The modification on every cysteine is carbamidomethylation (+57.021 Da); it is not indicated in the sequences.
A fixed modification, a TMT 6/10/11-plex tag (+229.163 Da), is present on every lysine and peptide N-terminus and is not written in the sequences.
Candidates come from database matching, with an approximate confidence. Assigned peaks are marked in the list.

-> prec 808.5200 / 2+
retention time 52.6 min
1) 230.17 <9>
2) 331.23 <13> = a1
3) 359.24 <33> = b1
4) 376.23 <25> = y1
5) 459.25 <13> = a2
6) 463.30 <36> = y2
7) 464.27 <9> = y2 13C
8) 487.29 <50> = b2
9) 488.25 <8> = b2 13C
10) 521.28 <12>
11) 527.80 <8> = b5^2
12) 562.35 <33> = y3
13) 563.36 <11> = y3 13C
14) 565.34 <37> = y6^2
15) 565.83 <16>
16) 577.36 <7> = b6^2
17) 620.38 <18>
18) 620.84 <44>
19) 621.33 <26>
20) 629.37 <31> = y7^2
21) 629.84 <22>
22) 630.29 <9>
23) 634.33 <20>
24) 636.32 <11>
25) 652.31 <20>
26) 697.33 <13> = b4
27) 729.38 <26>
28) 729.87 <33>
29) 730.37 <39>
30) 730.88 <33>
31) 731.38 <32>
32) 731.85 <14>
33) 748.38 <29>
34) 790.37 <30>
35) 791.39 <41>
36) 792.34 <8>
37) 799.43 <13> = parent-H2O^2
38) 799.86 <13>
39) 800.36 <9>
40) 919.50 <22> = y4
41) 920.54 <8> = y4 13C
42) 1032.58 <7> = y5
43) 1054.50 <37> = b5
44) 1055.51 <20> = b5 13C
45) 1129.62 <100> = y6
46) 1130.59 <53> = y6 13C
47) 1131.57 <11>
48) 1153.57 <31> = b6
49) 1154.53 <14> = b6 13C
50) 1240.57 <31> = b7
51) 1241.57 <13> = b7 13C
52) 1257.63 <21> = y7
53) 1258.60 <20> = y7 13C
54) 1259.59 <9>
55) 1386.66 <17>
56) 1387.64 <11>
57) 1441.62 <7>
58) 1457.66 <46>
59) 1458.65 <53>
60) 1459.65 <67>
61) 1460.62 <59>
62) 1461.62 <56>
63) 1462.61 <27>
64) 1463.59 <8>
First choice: EQPLKVSK (99%)
Elemental formula: C65[13C]12H133N14[15N]3O19 | Calculated monoisotopic mass: 1615.0277 Da | Mass error: -1.4 ppm | Cleavages seen: 7 of 7 | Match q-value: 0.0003

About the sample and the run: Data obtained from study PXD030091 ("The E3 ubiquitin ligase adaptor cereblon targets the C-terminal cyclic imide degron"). The study covers Homo sapiens and Bos taurus. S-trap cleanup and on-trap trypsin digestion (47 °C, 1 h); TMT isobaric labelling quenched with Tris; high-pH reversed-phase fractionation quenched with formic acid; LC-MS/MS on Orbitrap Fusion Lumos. The sample: strain: MM.1S; material: cultured cells; extract: tryptic peptides, high-pH reversed-phase fraction; fraction: 14. The peptides result from digestion with trypsin. The mass spectrometer used was Orbitrap Fusion Lumos, with CID as the fragmentation method. Fragment m/z values are accurate only to about 0.5.